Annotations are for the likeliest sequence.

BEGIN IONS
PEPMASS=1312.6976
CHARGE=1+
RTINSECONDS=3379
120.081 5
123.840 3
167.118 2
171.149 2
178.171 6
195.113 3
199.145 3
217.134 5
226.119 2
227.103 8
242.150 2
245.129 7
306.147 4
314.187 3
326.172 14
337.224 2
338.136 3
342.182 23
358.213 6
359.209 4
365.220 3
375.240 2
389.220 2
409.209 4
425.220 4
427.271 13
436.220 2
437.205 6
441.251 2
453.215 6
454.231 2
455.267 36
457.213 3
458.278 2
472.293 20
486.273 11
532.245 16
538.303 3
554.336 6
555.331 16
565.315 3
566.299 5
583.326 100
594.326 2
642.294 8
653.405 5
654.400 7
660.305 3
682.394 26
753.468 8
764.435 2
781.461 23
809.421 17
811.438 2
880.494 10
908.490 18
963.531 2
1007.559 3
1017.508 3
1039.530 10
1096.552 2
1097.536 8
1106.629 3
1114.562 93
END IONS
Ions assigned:
mz,ion
306.147,y3
532.245,y5
660.305,y6
1017.508,y9
1114.562,y10
199.145,b2
653.405,b6
781.461,b7
1007.559,b9
1106.629,b10
642.294,y6-H2O
1096.552,y10-H2O
1097.536,y10-NH3
764.435,b7-NH3
171.149,a2
753.468,a7
326.172,internal PEV
342.182,internal PPF
358.213,internal PFL
389.220,internal FLQ
441.251,internal VPPF
454.231,internal QPEV
455.267,internal PPFL
457.213,internal PEVM
486.273,internal PFLQ
583.326,internal PPFLQ
120.081,F immonium
Matches: {"VVPPFLQPEVMG": "confident, 99%"}
Elemental formula: C62H97N13O16S
Error: +0.5 ppm
Share of listed intensity explained: 62%
Protein: Beta-casein (CSN2, P02666)
Location: 98-109
Order not fixed by the main ion series: P4-L6, P8-E9, M11-G12

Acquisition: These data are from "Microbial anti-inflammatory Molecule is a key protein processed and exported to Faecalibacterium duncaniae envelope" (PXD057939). The biological material was derived from Faecalibacterium duncaniae. The study characterises the localisation and processing of the anti-inflammatory protein MAM in Faecalibacterium duncaniae A2-165. Culture supernatant peptides were sampled across growth (6, 9, 18, 25 h; four replicate cultures), and envelope and cytoplasmic fractions and a LiCl surface extract were profiled by proteomics. Supernatant peptides: Oasis HLB solid-phase extraction, 10 kDa filtrate. Envelope/cytoplasm fractions: short SDS-PAGE, in-gel trypsin digestion. Nano C18 RP LC, Orbitrap Fusion Lumos, positive mode, data-dependent HCD. The sample: strain: A2-165; medium: BHIS-GAC (brain heart infusion, yeast extract, glucose, acetate, cysteine); material: culture supernatant; extract: Oasis HLB solid-phase extraction, 10 kDa filtrate (peptides); time: 25 h (late stationary phase). No protease was used to prepare these peptides. For these measurements the instrument was Orbitrap Fusion Lumos and fragmentation was done by HCD.